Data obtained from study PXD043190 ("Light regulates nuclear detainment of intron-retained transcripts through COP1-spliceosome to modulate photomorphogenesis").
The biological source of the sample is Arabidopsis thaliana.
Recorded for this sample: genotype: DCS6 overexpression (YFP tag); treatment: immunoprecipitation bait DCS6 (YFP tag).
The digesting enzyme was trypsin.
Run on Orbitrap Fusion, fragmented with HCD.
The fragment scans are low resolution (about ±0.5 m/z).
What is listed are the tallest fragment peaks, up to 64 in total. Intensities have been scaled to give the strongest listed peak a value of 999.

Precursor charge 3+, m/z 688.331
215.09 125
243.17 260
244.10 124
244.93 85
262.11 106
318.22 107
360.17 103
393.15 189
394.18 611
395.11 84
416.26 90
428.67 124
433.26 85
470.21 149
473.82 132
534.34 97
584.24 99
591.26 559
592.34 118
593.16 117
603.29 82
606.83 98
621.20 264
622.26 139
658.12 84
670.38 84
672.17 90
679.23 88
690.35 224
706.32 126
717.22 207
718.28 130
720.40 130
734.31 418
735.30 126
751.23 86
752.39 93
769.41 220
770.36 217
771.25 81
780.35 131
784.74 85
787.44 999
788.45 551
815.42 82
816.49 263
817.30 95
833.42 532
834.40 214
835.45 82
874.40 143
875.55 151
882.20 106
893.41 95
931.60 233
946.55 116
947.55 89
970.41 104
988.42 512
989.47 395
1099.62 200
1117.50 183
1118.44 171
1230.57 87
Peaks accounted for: 262.11 is b2 | 318.22 is y3 | 393.15 is b3 | 394.18 is y8^2+ | 433.26 is y4 | 534.34 is y5 | 591.26 is y6 | 592.34 is y6 isotope | 621.20 is b5 | 622.26 is b5 isotope | 690.35 is y7 | 706.32 is a6 | 734.31 is b6 | 735.30 is b6 isotope | 769.41 is y8-H2O | 787.44 is y8 | 788.45 is y8 isotope | 815.42 is b7-H2O | 833.42 is b7 | 834.40 is b7 isotope | 874.40 is y9 | 946.55 is b8 | 947.55 is b8 isotope | 988.42 is y11 | 989.47 is y11 isotope | 1117.50 is y12 | 1230.57 is y13
Matches:
  M(ox)NMLDLVLEGGSPVGTDNGK, probability 90%
  MNM(ox)LDLVLEGGSPVGTDNGK, probability 10%
Same sequence; the site is what is uncertain.
Modified residues: oxidation on M1 | Elemental formula: C85H143N23O32S2 | Theoretical neutral mass: 2061.9711 Da | Intensity explained: 61% | Backbone bonds with an ion: 14 of 19 | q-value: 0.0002 | Stretches of unproven order: M1-N2, L4-D5, N18-K20